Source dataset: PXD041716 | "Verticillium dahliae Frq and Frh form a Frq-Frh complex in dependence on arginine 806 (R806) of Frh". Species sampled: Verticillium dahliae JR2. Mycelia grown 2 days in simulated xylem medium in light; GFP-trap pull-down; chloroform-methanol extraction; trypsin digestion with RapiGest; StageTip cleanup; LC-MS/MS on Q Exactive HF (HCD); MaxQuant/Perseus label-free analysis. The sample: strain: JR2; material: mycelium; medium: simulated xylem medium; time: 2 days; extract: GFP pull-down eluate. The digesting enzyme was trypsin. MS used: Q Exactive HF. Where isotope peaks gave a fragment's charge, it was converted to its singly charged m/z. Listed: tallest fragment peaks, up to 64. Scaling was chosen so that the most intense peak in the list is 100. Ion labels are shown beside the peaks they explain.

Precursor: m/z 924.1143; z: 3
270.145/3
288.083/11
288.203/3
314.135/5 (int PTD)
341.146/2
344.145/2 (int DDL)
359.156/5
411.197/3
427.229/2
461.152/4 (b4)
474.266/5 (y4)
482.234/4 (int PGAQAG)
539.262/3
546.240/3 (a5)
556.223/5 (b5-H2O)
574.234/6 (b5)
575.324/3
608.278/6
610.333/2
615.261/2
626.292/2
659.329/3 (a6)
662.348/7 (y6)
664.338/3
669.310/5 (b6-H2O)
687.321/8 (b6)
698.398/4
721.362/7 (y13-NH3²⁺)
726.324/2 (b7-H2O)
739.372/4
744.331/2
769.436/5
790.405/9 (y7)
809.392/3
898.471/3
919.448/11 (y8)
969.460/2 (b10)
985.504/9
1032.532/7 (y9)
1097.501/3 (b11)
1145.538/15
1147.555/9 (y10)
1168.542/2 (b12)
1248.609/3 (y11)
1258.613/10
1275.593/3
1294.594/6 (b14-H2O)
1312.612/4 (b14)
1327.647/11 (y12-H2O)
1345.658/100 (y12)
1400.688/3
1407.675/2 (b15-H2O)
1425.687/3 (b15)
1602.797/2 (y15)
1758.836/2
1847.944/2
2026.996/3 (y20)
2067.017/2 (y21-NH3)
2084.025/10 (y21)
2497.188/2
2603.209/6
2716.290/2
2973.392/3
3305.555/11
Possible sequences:
1. TEDDLIGPGAQAGSIPTDLEQSTGLER (confident)
Mods: none | Elemental formula: C115H188N32O47 | Calculated mass: 2769.3305 Da | Bonds covered: 16 of 26 | From protein: Cytochrome c oxidase subunit 4, mitochondrial (BJF96_g7394, A0A2J8BXA2) | Order not fixed by the main ion series: T1-D4, P8-A10, G13-S14, S22-T23, G24-R27